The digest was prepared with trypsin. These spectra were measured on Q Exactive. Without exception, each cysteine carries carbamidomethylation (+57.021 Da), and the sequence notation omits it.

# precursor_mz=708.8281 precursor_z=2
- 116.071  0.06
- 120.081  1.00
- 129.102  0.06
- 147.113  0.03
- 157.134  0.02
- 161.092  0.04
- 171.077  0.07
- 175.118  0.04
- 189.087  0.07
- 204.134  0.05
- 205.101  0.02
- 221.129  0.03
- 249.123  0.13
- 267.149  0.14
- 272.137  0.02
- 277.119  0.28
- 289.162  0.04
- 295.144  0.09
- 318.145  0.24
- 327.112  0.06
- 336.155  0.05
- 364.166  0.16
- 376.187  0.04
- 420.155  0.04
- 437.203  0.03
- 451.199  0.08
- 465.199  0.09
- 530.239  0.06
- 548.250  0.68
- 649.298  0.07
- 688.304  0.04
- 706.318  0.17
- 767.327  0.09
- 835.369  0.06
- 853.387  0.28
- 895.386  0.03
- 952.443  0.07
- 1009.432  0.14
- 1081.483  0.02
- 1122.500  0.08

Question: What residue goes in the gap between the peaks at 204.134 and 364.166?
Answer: Gap 160.032: cysteine (C) with carbamidomethylation, residue mass 160.031.

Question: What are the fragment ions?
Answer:
mz,ion
147.113,y1+
204.134,y2+
364.166,y3+
451.199,y4+
548.250,y5+
649.298,y6+
706.318,y7+
853.387,y8+
189.087,b2+
336.155,b3+
465.199,b4+
129.102,y1-H2O+
530.239,y5-H2O+
688.304,y7-H2O+
835.369,y8-H2O+
171.077,b2-H2O+
318.145,b3-H2O+
161.092,a2+
437.203,a4+
221.129,int TF-CO
249.123,int TF
277.119,int FE
376.187,int FEV
120.081,immonium F

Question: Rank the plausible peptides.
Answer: STFEVFGTPSCGK
Match confidence: confident

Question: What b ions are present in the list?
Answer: b2, b3 and b4.

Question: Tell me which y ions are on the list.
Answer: y1, y2, y3, y4, y5, y6, y7 and y8.